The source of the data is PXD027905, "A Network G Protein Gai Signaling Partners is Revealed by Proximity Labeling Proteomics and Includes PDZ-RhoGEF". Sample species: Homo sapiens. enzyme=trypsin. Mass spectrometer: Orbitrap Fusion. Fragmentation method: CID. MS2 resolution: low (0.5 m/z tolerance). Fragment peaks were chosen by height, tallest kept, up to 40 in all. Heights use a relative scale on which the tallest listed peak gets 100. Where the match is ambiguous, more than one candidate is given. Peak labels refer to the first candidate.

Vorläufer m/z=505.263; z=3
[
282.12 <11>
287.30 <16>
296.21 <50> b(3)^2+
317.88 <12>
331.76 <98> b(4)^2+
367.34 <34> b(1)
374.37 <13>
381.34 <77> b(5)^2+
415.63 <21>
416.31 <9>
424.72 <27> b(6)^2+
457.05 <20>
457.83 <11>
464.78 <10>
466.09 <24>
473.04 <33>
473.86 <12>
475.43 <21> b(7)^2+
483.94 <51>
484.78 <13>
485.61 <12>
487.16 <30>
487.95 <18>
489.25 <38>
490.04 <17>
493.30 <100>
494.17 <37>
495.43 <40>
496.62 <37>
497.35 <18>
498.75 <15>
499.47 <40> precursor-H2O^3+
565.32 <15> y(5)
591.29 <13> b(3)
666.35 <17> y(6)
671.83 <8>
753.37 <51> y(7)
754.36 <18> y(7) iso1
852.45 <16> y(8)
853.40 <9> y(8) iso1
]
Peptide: (tmt)-HSHAVSTAAM(ox)TR
Confidence: very high
Chemical formula: C59[13C]4H105N20[15N]O20S; Calculated monoisotopic mass: 1512.7670 Da; Explained intensity: 44%; Organism: Homo sapiens; Precursor neutral mass: 1512.767 Da